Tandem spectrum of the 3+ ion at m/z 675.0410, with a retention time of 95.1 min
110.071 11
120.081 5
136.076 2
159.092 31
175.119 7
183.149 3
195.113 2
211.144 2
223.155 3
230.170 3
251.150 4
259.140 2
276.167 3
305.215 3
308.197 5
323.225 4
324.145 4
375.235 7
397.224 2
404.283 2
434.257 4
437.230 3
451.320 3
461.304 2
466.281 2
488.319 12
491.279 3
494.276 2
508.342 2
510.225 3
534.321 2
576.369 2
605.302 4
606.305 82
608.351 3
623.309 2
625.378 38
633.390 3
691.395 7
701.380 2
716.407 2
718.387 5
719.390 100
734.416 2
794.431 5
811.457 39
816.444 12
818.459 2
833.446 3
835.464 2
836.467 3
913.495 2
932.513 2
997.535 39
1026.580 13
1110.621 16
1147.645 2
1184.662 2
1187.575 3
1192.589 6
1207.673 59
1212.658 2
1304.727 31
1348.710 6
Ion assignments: 719.390 = b4; 606.305 = b3; 1207.673 = y9; 811.457 = y6; 997.535 = y7; 625.378 = y5; 1304.727 = y10; 159.092 = imm(W); 1110.621 = y8; 1026.580 = b7; 816.444 = b5; 488.319 = y4; 110.071 = imm(H); 175.119 = y1; 691.395 = a4; 375.235 = y3; 794.431 = y6-NH3; 308.197 = int(LPP); 434.257 = b1; 324.145 = int(WH); 251.150 = int(HI); 276.167 = y2; 510.225 = int(WWH); 183.149 = int(LP-CO); 223.155 = int(HI-CO); 437.230 = int(WHI); 608.351 = y5-NH3; 491.279 = b2; 833.446 = int(PLWWHI); 305.215 = cleaved tag; 494.276 = int(PPLW); 211.144 = int(LP); 913.495 = b6; 1212.658 = b8; 623.309 = int(LWWH); 397.224 = y6-H2O^2; 1184.662 = a8; 701.380 = b4-H2O; 195.113 = int(PP); 259.140 = y2-NH3
Possible identities:
- (+304.21)-EGDLPPLWWHIVTR, 0.99
Formula: C90[13C]7H144N22[15N]2O23
Monoisotopic mass: 2022.1012 Da
Intensity explained: 89%
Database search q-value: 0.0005
Protein match: NADH dehydrogenase [ubiquinone] 1 beta subcomplex subunit 9 (Ndufb9, B5DER0)
Taxon: Rattus norvegicus
Order not shown by the fragments: none

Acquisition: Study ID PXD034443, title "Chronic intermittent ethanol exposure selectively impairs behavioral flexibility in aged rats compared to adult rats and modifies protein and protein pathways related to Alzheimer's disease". The biological source of the sample is Rattus norvegicus. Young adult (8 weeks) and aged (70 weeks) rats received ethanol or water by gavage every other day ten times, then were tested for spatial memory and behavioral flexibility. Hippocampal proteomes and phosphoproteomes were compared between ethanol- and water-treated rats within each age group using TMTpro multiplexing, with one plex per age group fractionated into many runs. Recorded for this sample: material: hippocampus; time: young adult (8 weeks old at start); tmt mix: ethanol gavage and water gavage rats; fraction: 9. Proteins were cut into peptides with trypsin. Data were collected on Q Exactive HF.